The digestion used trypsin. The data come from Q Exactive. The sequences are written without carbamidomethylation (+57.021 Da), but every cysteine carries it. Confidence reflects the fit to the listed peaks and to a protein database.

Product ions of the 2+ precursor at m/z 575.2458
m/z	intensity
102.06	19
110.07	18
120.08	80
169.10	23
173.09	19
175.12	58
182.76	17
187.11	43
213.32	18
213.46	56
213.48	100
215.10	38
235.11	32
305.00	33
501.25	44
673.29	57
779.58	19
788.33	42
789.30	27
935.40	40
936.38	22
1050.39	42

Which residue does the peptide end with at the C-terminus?
Arginine, symbol R.

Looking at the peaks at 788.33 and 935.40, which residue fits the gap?
Delta = 147.07; match: phenylalanine (F) (residue mass 147.07).

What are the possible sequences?
VDFDGDYYR
Conf.: 0.99

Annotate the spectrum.
175.12 (y1+) | 501.25 (y3+) | 673.29 (y5+) | 788.33 (y6+) | 935.40 (y7+) | 215.10 (b2+) | 187.11 (a2+) | 120.08 (F immonium)

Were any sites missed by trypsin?
Count: 0.

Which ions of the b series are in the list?
b2.